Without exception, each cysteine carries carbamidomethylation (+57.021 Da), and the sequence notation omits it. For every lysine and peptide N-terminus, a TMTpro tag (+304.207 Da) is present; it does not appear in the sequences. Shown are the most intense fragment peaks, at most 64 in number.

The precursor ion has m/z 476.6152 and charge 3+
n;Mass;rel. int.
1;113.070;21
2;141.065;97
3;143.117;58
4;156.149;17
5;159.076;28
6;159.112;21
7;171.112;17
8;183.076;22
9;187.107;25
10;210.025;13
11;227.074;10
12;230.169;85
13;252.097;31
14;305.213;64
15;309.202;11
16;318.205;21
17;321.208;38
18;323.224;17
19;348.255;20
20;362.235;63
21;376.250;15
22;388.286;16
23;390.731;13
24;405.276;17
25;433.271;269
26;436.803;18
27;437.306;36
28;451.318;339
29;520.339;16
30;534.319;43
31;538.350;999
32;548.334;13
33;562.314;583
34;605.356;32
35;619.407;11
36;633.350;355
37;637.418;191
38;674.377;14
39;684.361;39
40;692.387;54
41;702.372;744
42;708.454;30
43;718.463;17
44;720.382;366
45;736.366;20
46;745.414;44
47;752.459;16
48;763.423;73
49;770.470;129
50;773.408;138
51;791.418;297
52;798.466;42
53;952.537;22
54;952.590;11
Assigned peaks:
538.350 → y2
702.372 → b5-H2O
562.314 → b3
720.382 → b5
633.350 → b4
451.318 → y1
791.418 → b6
433.271 → b2
637.418 → y3
773.408 → b6-H2O
141.065 → internal AS-H2O
763.423 → a6
305.213 → whole tag
362.235 → b1
143.117 → internal AV-CO
692.387 → a5
534.319 → a3
605.356 → a4
708.454 → y4
159.076 → internal AS
187.107 → internal VS
159.112 → internal VS-CO
405.276 → a2
171.112 → internal AV
520.339 → y2-H2O
619.407 → y3-H2O
Likeliest peptide: GAEASAVSK
Confidence: confident
Modified residues: only the fixed ones
Theoretical neutral mass: 1426.8277 Da
Intensity explained: 86%
Bonds covered: 8 of 8
Protein: MARCKS-related protein (Marcksl1, Q9EPH2)
Protein positions: 158-166
Protein's organism: Rattus norvegicus
Measured neutral mass: 1426.824 Da
Stretches of unproven order: none

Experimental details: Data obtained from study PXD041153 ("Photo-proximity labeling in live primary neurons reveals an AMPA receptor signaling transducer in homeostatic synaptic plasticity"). Sample species: Rattus norvegicus. Antibody-directed photo-proximity biotinylation in live neurons, streptavidin enrichment, digestion, TMT labelling and fractionation; nanoLC C18 120 min gradient on Orbitrap Exploris 480 with FAIMS (-50/-57/-64 V), positive DDA, HCD. Recorded for this sample: material: primary neurons. Digest: trypsin. Instrument: Orbitrap Exploris 480. The peak lists were processed by MaxQuant, which moves fragments of known charge to their 1+ m/z.